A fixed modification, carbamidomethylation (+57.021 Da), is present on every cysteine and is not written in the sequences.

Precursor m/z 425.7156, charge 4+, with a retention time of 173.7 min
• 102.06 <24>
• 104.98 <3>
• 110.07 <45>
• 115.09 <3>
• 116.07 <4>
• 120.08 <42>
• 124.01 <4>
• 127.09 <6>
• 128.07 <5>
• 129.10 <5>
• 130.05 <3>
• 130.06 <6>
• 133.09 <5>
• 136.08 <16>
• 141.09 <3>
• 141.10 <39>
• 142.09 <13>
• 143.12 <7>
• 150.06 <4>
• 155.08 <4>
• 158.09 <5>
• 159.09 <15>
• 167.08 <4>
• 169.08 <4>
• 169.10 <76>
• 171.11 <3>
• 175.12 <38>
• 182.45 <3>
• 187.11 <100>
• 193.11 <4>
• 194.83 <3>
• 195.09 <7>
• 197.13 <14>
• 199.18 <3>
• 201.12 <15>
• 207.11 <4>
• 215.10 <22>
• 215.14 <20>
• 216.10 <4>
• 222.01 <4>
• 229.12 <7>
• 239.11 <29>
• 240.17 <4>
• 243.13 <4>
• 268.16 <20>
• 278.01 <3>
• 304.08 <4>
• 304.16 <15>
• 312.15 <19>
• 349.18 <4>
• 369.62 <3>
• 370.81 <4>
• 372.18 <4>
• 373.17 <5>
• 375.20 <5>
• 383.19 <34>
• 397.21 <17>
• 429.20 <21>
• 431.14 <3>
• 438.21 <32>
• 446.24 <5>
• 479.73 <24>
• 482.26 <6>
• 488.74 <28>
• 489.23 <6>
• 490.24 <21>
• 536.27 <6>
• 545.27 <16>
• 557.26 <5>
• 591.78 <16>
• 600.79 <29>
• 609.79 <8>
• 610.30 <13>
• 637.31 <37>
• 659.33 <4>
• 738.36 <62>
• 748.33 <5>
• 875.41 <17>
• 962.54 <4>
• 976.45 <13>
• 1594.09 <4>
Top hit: DVPAVEITHTFWER
Posterior probability: 99%
Theoretical neutral mass: 1698.8366 Da; Matched intensity: 81%; Backbone bonds with an ion: 12 of 13; Order not fixed by the main ion series: D1-V2
Marked peaks:
175.12 → y1
304.16 → y2
490.24 → y3
637.31 → y4
738.36 → y5
875.41 → y6
438.21 → y6++
976.45 → y7
488.74 → y7++
545.27 → y8++
609.79 → y9++
659.33 → y10++
215.10 → b2
312.15 → b3
383.19 → b4
482.26 → b5
158.09 → y1-NH3
429.20 → y6-H2O++
479.73 → y7-H2O++
536.27 → y8-H2O++
600.79 → y9-H2O++
187.11 → a2
141.10 → int(PA-CO)
143.12 → int(AV-CO)
169.10 → int(PA)
171.11 → int(AV)
197.13 → int(VP)
201.12 → int(VE-CO)
215.14 → int(IT)
229.12 → int(VE)
239.11 → int(TH)
243.13 → int(EI)
268.16 → int(VPA)
397.21 → int(PAVE)
102.06 → Imm-E
110.07 → Imm-H
120.08 → Imm-F
159.09 → Imm-W

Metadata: The material is from Homo sapiens. FFPE tissue microdissection, protein extraction, digestion, LC-MS/MS on Q Exactive; total protein approach quantification. Sample details: material: colorectal tissue, microdissected cells (FFPE); clinical group: normal mucosa. The digestion used trypsin. Fragmentation technique: HCD.